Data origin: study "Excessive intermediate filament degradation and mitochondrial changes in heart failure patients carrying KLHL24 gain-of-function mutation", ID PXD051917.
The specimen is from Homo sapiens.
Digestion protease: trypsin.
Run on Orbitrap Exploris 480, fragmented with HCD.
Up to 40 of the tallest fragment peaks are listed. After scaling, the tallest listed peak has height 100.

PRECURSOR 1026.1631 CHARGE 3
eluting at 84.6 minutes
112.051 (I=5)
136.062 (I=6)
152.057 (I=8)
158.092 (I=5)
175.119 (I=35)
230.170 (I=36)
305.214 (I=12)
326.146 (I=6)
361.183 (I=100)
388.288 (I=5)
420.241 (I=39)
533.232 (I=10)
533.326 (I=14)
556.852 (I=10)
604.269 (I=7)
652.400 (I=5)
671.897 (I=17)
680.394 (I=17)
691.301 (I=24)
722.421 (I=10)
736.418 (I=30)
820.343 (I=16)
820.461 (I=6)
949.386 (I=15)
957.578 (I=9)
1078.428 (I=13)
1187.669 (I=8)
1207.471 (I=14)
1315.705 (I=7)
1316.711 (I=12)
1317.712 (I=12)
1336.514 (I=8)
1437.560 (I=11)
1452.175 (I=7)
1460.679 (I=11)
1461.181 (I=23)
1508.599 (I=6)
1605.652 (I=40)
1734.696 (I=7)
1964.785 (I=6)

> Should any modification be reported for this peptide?
Yes. Modification(s): a TMTpro tag on the N-terminus and a TMTpro tag on K4.

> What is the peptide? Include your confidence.
(tmtpro)-DLFK(tmtpro)TEEPATEEEEESAGDGER (99%)

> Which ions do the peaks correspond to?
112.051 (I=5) ?
136.062 (I=6) ?
152.057 (I=8) ?
158.092 (I=5) y1-17
175.119 (I=35) y1
230.170 (I=36) ?
305.214 (I=12) cleaved tag
326.146 (I=6) ?
361.183 (I=100) y3
388.288 (I=5) ?
420.241 (I=39) b1
533.232 (I=10) y5
533.326 (I=14) b2
556.852 (I=10) b4(2+)
604.269 (I=7) y6
652.400 (I=5) a3
671.897 (I=17) b6(2+)
680.394 (I=17) b3
691.301 (I=24) y7
722.421 (I=10) ?
736.418 (I=30) b7(2+)
820.343 (I=16) y8
820.461 (I=6) b9(2+)
949.386 (I=15) y9
957.578 (I=9) ?
1078.428 (I=13) y10
1187.669 (I=8) ?
1207.471 (I=14) y11
1315.705 (I=7) ?
1316.711 (I=12) ?
1317.712 (I=12) ?
1336.514 (I=8) y12
1437.560 (I=11) y13
1452.175 (I=7) ?
1460.679 (I=11) ?
1461.181 (I=23) ?
1508.599 (I=6) y14
1605.652 (I=40) y15
1734.696 (I=7) y16
1964.785 (I=6) y18

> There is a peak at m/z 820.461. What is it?
What appears at m/z 820.461 is b9(2+), namely the first 9 residues (DLFKTEEPA), charge 2+.

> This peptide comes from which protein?
Striatin-interacting protein 2 (STRIP2, Q9ULQ0), residues 362 to 383.

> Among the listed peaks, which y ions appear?
y1, y3, y5, y6, y7, y8, y9, y10, y11, y12, y13, y14, y15, y16 and y18.